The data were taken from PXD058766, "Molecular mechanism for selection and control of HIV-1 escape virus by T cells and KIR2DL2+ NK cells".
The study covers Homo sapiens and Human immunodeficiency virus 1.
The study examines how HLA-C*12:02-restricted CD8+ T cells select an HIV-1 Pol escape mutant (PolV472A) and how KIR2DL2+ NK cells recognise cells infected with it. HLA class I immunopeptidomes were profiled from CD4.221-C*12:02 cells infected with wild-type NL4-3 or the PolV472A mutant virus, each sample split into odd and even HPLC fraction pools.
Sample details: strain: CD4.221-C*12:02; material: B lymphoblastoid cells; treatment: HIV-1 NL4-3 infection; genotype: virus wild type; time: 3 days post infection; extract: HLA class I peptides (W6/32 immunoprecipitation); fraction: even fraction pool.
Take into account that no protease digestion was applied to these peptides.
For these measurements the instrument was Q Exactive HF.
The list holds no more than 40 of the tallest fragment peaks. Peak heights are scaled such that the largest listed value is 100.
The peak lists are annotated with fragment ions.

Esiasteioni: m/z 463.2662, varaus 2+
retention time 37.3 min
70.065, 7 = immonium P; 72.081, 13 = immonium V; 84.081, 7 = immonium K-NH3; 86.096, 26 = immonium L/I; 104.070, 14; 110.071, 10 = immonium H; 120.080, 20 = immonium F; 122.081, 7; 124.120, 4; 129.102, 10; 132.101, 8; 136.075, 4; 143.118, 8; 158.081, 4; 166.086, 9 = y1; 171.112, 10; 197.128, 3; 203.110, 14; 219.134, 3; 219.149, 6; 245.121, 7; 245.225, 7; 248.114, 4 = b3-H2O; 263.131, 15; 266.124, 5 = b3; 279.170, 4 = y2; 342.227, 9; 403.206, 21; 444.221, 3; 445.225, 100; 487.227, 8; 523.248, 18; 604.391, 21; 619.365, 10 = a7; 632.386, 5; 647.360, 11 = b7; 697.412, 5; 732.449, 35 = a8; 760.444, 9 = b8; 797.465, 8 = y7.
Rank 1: GAHGKPVIF
Reliability: 0.98
Formula: C44H68N12O10
Monoisotopic mass: 924.5181 Da
Precursor error: -0.3 ppm
Cleavages seen: 4 of 8
Neutral mass: 924.518 Da
Residues the ladder does not order: G1-A2, G4-V7